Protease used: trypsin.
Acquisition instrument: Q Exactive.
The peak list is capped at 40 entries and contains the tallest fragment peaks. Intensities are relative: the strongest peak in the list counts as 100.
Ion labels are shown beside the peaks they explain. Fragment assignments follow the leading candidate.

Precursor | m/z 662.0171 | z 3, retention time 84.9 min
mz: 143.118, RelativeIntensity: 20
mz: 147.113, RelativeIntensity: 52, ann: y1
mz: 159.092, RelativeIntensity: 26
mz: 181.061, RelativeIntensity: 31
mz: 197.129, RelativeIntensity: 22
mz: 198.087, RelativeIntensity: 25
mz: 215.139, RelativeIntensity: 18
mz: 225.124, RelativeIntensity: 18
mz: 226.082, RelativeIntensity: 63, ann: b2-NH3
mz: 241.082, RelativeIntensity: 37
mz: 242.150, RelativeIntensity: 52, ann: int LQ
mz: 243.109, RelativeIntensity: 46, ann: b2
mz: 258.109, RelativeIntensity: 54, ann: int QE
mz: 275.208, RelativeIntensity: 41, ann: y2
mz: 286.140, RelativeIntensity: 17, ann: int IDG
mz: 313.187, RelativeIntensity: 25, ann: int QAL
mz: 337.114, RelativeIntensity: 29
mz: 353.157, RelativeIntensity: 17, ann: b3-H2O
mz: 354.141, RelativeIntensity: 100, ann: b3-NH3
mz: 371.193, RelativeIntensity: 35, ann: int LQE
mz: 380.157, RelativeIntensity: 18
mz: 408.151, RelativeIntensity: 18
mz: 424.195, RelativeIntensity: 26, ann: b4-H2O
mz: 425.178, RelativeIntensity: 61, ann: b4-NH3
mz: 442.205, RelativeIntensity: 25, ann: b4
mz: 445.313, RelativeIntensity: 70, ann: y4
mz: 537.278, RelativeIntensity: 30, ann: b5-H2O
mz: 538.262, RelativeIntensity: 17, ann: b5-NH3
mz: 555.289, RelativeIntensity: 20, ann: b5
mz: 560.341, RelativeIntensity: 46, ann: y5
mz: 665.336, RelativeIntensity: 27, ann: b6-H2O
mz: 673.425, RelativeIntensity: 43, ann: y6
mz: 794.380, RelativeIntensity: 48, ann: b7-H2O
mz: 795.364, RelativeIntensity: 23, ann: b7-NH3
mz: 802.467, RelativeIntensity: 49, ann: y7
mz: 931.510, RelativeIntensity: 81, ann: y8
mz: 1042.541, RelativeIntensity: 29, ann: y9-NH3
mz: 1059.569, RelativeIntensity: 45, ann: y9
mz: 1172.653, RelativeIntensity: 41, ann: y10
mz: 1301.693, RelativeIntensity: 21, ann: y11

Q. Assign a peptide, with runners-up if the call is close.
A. QNQALQELQEEIDGLKK (secure, 99%)

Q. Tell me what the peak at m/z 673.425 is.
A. You are looking at y6 at m/z 673.425, which corresponds to the last 6 residues (IDGLKK), charge 1+.